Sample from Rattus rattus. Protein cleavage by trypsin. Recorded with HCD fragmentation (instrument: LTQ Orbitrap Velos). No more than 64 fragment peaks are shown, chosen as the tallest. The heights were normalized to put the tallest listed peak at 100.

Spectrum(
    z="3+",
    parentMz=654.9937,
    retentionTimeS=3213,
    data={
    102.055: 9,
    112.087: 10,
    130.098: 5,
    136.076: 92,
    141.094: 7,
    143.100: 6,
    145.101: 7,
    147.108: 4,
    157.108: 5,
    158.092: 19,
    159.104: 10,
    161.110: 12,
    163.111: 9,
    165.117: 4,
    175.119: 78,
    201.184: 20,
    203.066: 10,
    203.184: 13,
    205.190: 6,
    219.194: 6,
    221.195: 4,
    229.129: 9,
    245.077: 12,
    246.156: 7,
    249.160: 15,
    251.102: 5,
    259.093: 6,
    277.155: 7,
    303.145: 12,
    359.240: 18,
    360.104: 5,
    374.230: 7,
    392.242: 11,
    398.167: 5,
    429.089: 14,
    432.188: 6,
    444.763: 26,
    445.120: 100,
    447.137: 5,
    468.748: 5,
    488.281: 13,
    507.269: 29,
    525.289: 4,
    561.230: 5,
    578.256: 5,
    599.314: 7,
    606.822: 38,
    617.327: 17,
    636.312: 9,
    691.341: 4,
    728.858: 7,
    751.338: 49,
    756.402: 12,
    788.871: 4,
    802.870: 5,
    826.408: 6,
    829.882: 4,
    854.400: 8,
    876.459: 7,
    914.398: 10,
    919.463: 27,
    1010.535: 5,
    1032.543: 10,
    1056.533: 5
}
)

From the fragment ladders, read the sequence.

The uncharged mass of the precursor at m/z 654.9937 (3+) is 1961.959 Da.

The y ions, taken from the C-terminus, build up from water plus a proton (19.018):
y1 175.119: +156.101 = R
y2 246.156: +71.037 = A
y3 359.240: +113.084 = L/I
y4 488.281: +129.041 = E
y5 617.327: +129.046 = E
Subtracting the last y ion from MH+: 1345.64 = a gap, left open

b ions, from the N-terminus, starting at a proton (1.007):
b1 392.242: +391.235 = S with the terminal +304.21
b2 507.269: +115.027 = D
b3 636.312: +129.043 = E
b4 751.338: +115.026 = D
b5 914.398: +163.060 = Y

Given the precursor mass, the b ion at 914.398 and the y ion at 617.327 break bonds that are 432.25 apart: a gap, left open

The steps fix [+304.2054]-SDEDY[432.25]EELAR, where a mass stands for residues that they leave open. Read L as L or I.

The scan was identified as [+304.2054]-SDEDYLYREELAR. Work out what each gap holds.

432.25: LYR, 432.249 by calculation
Whole peptide: calculated 1961.964 Da, measured 1961.959.

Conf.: secure
Identified fragments: 102.055 -> imm. E, 112.087 -> imm. R-NH3, 136.076 -> imm. Y, 157.108 -> y1-H2O, 158.092 -> y1-NH3, 175.119 -> y1, 229.129 -> y2-NH3, 245.077 -> int DE, 246.156 -> y2, 249.160 -> int YL-CO, 259.093 -> int EE, 277.155 -> int YL, 359.240 -> y3, 360.104 -> int DED, 392.242 -> b1, 468.748 -> y7^2, 488.281 -> y4, 507.269 -> b2, 525.289 -> y8^2, 578.256 -> int YREE, 599.314 -> y5-H2O, 606.822 -> y9^2, 617.327 -> y5, 636.312 -> b3, 728.858 -> y11^2, 751.338 -> b4, 756.402 -> y6-NH3, 802.870 -> b10^2, 914.398 -> b5, 919.463 -> y7-NH3, 1032.543 -> y8-NH3